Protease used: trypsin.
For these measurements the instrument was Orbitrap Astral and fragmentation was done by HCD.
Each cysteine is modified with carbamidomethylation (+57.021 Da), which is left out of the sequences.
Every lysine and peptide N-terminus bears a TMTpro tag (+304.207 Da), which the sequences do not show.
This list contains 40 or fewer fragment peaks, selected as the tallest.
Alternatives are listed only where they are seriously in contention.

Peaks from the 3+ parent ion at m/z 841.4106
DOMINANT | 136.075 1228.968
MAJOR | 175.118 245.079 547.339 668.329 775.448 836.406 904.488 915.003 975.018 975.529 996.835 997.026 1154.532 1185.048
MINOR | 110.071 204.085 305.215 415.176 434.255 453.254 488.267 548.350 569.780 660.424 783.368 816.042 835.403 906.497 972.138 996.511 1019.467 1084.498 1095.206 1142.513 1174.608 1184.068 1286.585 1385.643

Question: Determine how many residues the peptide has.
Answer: A total of 19 residues.

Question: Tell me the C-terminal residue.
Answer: That is arginine (R).

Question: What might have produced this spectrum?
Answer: EILDEAYVMASVDNPHVCR
Certainty: 99%
Next best: none

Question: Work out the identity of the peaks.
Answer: 175.118 (y1), 668.329 (y5), 1154.532 (y10), 434.255 (b1), 547.339 (b2), 660.424 (b3), 775.448 (b4), 904.488 (b5), 975.529 (b6), 835.403 (prec-H2O+++), 110.071 (immonium H), 136.075 (immonium Y), 305.215 (intact tag)

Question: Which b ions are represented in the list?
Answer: b1, b2, b3, b4, b5 and b6.